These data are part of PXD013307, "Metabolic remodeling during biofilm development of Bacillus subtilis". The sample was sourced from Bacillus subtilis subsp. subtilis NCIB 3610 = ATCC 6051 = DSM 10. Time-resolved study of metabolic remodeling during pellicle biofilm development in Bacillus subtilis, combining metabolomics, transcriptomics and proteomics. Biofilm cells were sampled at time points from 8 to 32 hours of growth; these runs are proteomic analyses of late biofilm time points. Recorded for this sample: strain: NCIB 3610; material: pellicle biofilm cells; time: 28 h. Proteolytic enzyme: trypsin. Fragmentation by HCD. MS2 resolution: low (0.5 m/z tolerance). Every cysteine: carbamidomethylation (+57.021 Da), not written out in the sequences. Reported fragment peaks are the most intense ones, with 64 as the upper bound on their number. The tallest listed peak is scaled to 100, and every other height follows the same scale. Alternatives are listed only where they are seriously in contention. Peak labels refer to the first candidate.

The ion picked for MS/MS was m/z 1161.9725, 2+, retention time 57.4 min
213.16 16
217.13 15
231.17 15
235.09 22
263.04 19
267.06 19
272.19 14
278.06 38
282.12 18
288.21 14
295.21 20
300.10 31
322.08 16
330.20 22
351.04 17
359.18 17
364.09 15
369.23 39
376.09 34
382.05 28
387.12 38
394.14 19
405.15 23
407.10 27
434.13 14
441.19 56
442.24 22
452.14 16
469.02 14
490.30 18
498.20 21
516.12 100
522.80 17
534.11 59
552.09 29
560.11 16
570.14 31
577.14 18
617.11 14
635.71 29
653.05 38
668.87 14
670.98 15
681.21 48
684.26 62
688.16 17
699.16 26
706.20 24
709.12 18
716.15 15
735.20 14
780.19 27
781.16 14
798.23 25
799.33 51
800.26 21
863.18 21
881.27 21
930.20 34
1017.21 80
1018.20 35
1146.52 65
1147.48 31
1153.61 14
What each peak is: 1017.21: y(8), 1146.52: y(9), 684.26: y(5), 534.11: b(5)-18, 441.19: y(3), 799.33: y(6), 681.21: b(6)-18, 278.06: y(2), 387.12: b(4)-18, 1018.20: y(8) M+1, 930.20: y(7), 1147.48: y(9) M+1, 570.14: y(4), 300.10: b(3)-18, 552.09: b(5), 780.19: b(7)-18, 699.16: b(6), 798.23: b(7), 405.15: b(4), 442.24: y(3) M+1, 881.27: b(8)-18, 800.26: y(6) M+1, 231.17: b(2), 781.16: b(7)-18 M+1
Assignment: ETSSM(+15.99)FVTMFESMDNEYMK
Conf.: 99%
Calculated monoisotopic mass: 2321.9200 Da
Matched intensity: 51%
Bonds covered: 13 of 18
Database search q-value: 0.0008
Taxon: Bacillus subtilis
Stretches of unproven order: E1-T2, T8-F10, M18-K19